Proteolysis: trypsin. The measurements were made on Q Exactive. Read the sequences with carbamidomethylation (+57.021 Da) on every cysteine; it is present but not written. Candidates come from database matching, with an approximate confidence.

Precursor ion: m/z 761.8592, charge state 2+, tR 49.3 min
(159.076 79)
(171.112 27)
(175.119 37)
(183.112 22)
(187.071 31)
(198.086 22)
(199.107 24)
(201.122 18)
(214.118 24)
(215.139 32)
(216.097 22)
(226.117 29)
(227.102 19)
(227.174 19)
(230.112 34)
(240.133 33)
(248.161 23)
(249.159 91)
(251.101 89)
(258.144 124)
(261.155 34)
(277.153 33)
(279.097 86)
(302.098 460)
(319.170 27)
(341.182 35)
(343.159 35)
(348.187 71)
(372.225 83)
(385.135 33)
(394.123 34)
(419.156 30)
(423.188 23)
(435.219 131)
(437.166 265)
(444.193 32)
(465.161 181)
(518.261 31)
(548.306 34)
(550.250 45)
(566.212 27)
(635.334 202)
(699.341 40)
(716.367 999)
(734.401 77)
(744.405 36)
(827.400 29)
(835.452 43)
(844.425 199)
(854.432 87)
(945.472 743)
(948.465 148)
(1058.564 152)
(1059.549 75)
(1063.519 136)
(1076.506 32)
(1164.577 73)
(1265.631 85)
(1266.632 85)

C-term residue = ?
Arginine (R).

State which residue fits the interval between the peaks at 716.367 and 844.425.
The gap equals 128.058 and corresponds to glutamine (Q), which has a residue mass of 128.059.

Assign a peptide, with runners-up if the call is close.
ADDYITQPTGAAGSR (0.99)

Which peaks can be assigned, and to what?
a2: 159.076
internal PT-CO: 171.112
y1: 175.119
b2: 187.071
internal AGS-H2O: 198.086
internal PT: 199.107
internal IT: 215.139
internal AGS: 216.097
internal QP: 226.117
internal TQ: 230.112
internal YI-CO: 249.159
internal DY-CO: 251.101
internal YI: 277.153
internal DY: 279.097
b3: 302.098
y3: 319.170
internal DDY: 394.123
a4: 437.166
b4: 465.161
y6: 518.261
y8-NH3: 699.341
y8: 716.367
y9-NH3: 827.400
y9: 844.425
y10: 945.472
y11: 1058.564

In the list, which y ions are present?
y1, y3, y6, y8, y9, y10 and y11.

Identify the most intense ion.
m/z 716.367 is labelled y8, which refers to the last 8 residues (PTGAAGSR), charge 1+.

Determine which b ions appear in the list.
b2, b3 and b4.

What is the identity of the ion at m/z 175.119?
That peak, m/z 175.119, is y1: the last residue (R), charge 1+.